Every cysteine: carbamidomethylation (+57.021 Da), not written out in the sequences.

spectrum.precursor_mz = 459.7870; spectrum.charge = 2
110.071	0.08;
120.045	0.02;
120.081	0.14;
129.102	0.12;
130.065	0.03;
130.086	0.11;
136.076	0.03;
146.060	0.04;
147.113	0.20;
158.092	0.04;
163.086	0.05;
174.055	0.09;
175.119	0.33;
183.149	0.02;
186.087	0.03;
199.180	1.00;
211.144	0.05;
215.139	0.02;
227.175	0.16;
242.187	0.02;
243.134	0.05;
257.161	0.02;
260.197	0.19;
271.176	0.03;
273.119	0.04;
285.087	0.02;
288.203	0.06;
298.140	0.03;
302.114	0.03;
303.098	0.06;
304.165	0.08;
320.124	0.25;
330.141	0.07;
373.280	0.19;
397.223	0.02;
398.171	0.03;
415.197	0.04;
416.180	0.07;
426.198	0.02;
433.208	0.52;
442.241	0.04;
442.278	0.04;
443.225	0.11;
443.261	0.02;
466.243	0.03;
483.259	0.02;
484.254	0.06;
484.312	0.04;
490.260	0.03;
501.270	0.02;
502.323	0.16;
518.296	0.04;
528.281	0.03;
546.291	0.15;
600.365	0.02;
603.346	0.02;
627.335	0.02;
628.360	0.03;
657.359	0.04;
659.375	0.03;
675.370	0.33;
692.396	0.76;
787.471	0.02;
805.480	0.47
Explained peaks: 129.102 y1-H2O; 130.086 y1-NH3; 147.113 y1; 199.180 a2; 215.139 int(EL-CO); 227.175 b2; 242.187 y2-H2O; 243.134 int(EL); 260.197 y2; 302.114 int(W(+3.99)E-H2O); 304.165 int(IW(+3.99)); 320.124 int(W(+3.99)E); 373.280 y3; 415.197 int(IW(+3.99)E-H2O); 433.208 int(IW(+3.99)E); 484.312 y4-H2O; 502.323 y4; 518.296 a4; 528.281 b4-H2O; 546.291 b4; 659.375 b5; 675.370 y5-NH3; 692.396 y5; 787.471 y6-H2O; 805.480 y6
Possible sequences:
  IIW(+3.99)ELIK (prob. 0.90)
Mods: oxidation to kynurenine on W3
Precursor error: +0.9 ppm
Explained intensity: 72%
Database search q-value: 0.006
From protein: Isocitrate dehydrogenase [NADP] cytoplasmic (IDH1, O75874)
Location: 21-27
Organism: Homo sapiens
Order taken from the database: none

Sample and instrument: Derived from Homo sapiens. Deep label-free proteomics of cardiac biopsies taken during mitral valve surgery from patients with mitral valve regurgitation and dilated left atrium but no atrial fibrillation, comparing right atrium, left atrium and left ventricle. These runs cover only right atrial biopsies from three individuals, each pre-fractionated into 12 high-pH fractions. Digestion enzyme: trypsin. Tandem mass spectra were obtained on Q Exactive by means of HCD fragmentation.